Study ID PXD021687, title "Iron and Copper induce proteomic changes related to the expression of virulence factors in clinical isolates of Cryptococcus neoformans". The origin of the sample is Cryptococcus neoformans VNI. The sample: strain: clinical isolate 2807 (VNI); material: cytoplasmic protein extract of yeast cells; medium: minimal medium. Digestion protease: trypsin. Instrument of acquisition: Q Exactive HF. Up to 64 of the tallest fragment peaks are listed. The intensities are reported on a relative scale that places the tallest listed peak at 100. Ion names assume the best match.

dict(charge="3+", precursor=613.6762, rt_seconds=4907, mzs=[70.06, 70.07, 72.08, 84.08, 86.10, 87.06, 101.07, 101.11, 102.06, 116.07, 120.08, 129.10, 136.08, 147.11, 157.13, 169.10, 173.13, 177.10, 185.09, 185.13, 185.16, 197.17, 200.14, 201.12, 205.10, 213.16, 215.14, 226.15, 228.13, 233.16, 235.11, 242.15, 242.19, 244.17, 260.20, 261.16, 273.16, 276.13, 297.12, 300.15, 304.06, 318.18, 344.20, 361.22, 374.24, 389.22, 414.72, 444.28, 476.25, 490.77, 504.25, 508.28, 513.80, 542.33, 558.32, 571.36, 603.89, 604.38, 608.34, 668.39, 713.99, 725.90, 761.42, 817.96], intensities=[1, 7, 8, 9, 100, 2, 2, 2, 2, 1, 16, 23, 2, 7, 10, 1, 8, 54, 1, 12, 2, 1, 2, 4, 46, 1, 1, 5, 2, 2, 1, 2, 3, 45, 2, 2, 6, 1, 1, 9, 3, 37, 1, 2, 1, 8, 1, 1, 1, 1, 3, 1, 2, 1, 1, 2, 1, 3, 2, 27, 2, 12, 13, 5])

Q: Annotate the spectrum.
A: y1 = 147.11, y2 = 244.17, y4 = 444.28, y5 = 558.32, y13++ = 668.39, y14++ = 725.90, y15++ = 761.42, y16++ = 817.96, b2 = 205.10, b3 = 318.18, b4 = 389.22, b5 = 504.25, b8++ = 414.72, y1-H2O = 129.10, y2-H2O = 226.15, a2 = 177.10, a4 = 361.22, a5 = 476.25, int. LA-CO = 157.13, int. PA = 169.10, int. SI-CO = 173.13, int. LA = 185.13, int. LN-CO = 200.14, int. SI = 201.12, int. LN = 228.13, int. FL-CO = 233.16, int. FL = 261.16, int. LAD = 300.15, imm. P = 70.07, imm. K-NH3 = 84.08, imm. L/I = 86.10, imm. N = 87.06, imm. K = 101.11, imm. F = 120.08

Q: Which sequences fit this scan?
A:
1) GFLADPARPATALNSIPK | 0.99

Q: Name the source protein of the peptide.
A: SH3 domain-containing protein (CNAG_06399, J9VVY7), residues 49 to 66.